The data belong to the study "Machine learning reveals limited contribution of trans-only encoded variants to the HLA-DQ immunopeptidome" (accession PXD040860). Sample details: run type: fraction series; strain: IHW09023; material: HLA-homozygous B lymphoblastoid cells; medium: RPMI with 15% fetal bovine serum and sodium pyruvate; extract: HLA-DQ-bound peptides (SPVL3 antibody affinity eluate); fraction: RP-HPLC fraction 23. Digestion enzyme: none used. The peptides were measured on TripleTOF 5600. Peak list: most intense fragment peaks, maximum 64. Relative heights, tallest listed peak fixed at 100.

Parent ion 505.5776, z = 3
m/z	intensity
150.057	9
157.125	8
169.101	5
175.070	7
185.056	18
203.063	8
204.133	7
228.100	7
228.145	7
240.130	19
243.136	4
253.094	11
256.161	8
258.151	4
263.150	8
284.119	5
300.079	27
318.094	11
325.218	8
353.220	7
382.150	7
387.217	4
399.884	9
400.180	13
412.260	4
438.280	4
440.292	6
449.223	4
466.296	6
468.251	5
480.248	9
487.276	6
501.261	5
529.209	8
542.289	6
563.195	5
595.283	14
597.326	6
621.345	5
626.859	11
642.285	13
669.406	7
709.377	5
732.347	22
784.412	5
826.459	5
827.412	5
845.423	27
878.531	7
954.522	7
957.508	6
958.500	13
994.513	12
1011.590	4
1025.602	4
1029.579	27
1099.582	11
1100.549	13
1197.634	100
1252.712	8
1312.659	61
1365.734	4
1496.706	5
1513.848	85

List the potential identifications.
DSDPAAIIHDFEKG (firm)

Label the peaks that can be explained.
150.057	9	unassigned
157.125	8	unassigned
169.101	5	int. PA
175.070	7	a2
185.056	18	b2-H2O
203.063	8	b2
204.133	7	y2
228.100	7	unassigned
228.145	7	unassigned
240.130	19	unassigned
243.136	4	unassigned
253.094	11	int. HD
256.161	8	unassigned
258.151	4	int. EK
263.150	8	unassigned
284.119	5	unassigned
300.079	27	b3-H2O
318.094	11	b3
325.218	8	unassigned
353.220	7	int. PAAI
382.150	7	unassigned
387.217	4	unassigned
399.884	9	y11+++
400.180	13	unassigned
412.260	4	unassigned
438.280	4	unassigned
440.292	6	unassigned
449.223	4	unassigned
466.296	6	unassigned
468.251	5	unassigned
480.248	9	y4
487.276	6	unassigned
501.261	5	unassigned
529.209	8	int. HDFE
542.289	6	y10-NH3++
563.195	5	unassigned
595.283	14	y5
597.326	6	unassigned
621.345	5	unassigned
626.859	11	unassigned
642.285	13	unassigned
669.406	7	unassigned
709.377	5	unassigned
732.347	22	y6
784.412	5	unassigned
826.459	5	unassigned
827.412	5	y7-H2O
845.423	27	y7
878.531	7	unassigned
954.522	7	unassigned
957.508	6	unassigned
958.500	13	y8
994.513	12	unassigned
1011.590	4	unassigned
1025.602	4	unassigned
1029.579	27	unassigned
1099.582	11	unassigned
1100.549	13	y10
1197.634	100	y11
1252.712	8	unassigned
1312.659	61	y12
1365.734	4	unassigned
1496.706	5	unassigned
1513.848	85	unassigned